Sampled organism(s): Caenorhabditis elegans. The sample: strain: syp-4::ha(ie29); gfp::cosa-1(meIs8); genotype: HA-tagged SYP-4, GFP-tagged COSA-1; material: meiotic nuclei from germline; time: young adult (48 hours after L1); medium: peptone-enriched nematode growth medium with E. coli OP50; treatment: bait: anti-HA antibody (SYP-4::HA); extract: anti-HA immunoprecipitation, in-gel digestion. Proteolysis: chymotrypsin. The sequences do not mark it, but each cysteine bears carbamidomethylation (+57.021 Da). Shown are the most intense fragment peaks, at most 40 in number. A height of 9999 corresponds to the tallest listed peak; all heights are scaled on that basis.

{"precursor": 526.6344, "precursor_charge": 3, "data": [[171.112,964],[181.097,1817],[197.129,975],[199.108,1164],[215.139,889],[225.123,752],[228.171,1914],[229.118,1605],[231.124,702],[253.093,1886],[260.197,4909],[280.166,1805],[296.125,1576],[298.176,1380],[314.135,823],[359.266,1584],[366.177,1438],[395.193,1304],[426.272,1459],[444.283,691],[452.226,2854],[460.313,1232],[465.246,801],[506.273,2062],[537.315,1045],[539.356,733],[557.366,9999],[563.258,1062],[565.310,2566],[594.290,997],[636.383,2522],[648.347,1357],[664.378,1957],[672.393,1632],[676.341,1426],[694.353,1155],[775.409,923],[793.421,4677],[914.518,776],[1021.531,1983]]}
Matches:
- AKHDIVEIDPTVKL - confident
Mods: none; Formula: C71H120N18O22; Theoretical neutral mass: 1576.8825 Da; Mass error: -0.7 ppm; Explained intensity: 81%; Bonds covered: 9 of 13; Protein match: Nucleolar protein 16 (CELE_F49E2.5, A0A4V0IKJ7); Taxon: Caenorhabditis elegans; Observed mass: 1576.881 Da
Annotation: {"internal PT-28": 171.112, "internal PT-18": 181.097, "internal PT": 199.108, "internal VK": 228.171, "internal DI": 229.118, "internal HD": 253.093, "y2": 260.197, "internal PTV-18": 280.166, "internal DPT-18": 296.125, "internal PTV": 298.176, "internal DPT": 314.135, "y3": 359.266, "internal HDI": 366.177, "internal PTVK": 426.272, "b4": 452.226, "y4": 460.313, "internal HDIV": 465.246, "a5": 537.315, "y5-18": 539.356, "y5": 557.366, "b5": 565.310, "a6": 636.383, "b6": 664.378, "y6": 672.393, "b7-18": 775.409, "b7": 793.421, "y8": 914.518, "b9": 1021.531}